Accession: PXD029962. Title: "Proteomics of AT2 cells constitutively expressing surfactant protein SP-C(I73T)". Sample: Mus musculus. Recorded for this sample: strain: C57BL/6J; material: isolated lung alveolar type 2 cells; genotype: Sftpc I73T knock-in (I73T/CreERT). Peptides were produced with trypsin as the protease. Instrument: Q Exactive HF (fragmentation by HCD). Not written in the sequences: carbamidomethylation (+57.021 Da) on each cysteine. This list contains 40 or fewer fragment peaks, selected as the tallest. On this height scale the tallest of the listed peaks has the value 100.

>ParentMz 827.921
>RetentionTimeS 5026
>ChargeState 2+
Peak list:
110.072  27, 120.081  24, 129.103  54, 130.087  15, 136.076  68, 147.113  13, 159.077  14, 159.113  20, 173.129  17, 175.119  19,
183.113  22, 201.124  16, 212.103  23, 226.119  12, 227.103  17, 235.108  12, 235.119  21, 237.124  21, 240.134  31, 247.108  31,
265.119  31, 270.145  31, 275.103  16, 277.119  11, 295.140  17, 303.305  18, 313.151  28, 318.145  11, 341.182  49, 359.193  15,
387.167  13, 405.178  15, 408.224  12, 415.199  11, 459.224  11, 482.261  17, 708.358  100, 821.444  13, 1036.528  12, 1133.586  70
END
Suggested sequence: ASVTYPNTLPESFTK (secure)
Mods: none; Molecular formula: C75H115N17O25; Calculated mass: 1653.8250 Da; Bond coverage: 8 of 14; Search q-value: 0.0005; From protein: Negative elongation factor B (Nelfb, Q8C4Y3); Protein positions: 399-413
Peak labels: y6 708.358, y10 1133.586, imm. Y 136.076, y1-H2O 129.103, b4-H2O 341.182, int(TY-H2O) 247.108, b3-H2O 240.134, int(TY) 265.119, int(PNT) 313.151, imm. F 120.081, int(PN) 212.103, int(VT-H2O) 183.113, int(TY-CO) 237.124, y4 482.261, int(PNT-H2O) 295.140, int(PE) 227.103, int(VT-CO) 173.129, int(VT) 201.124, b4 359.193, y1-NH3 130.087, b2 159.077, y1 147.113, y7 821.444, int(SF) 235.108, y9 1036.528